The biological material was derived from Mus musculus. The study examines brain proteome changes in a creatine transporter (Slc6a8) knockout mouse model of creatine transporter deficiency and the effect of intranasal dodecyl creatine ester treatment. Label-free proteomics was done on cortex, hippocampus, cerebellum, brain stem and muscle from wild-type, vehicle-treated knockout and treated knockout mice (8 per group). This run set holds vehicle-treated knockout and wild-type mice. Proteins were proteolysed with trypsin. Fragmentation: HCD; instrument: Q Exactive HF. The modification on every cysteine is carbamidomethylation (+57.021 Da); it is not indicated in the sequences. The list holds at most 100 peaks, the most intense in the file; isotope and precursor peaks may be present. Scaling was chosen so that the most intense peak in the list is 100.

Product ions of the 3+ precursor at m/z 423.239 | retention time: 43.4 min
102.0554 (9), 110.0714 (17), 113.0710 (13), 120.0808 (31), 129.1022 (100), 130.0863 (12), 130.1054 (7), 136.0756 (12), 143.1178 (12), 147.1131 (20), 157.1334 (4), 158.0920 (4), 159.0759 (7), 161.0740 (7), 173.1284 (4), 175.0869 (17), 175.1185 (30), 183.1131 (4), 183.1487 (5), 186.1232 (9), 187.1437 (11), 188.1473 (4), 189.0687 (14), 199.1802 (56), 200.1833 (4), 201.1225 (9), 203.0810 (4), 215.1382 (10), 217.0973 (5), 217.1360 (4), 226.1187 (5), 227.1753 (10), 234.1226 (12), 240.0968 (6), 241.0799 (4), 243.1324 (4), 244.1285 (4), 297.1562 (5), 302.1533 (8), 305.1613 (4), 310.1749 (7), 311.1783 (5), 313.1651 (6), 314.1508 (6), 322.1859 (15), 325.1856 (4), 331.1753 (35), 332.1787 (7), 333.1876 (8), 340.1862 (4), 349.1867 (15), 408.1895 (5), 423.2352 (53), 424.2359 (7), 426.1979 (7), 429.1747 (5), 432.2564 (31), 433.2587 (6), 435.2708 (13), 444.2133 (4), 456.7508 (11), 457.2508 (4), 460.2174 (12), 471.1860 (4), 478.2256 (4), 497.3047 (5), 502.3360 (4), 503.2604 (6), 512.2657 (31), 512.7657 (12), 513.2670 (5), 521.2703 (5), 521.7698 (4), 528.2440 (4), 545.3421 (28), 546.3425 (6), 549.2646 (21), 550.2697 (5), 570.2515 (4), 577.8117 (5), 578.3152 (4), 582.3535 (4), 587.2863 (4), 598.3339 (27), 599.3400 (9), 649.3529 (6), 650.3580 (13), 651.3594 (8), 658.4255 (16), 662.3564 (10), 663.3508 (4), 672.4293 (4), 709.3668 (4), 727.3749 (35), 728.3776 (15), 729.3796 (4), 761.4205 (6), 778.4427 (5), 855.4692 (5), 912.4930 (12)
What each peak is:
- 199.1802: a2
- 423.2352: precursor+++
- 727.3749: y5
- 512.2657: y8-H2O++
- 120.0808: F immonium
- 175.1185: y1
- 598.3339: y4
- 728.3776: y5 13C
- 322.1859: y2
- 435.2708: y3
- 136.0756: Y immonium
- 512.7657: y8-H2O++ 13C
- 912.4930: y7
- 456.7508: y7++
- 227.1753: b2
- 599.3400: y4 13C
- 102.0554: E immonium
- 577.8117: y9++
- 513.2670: y8-H2O++ 13C2
- 521.2703: y8++
- 855.4692: y6
- 521.7698: y8++ 13C
- 200.1833: a2 13C
- 158.0920: y1-NH3
- 709.3668: y5-H2O
- 457.2508: y7++ 13C
- 478.2256: int. GKEY
- 578.3152: y9++ 13C
- 729.3796: y5 13C2
- 305.1613: y2-NH3
Matches:
  LIEGKEYLFR | 99%
Chemical formula: C60H94N14O16 | Monoisotopic mass: 1266.6972 Da | Bond coverage: 9 of 9 | Measured neutral mass: 1266.695 Da | Stretches of unproven order: none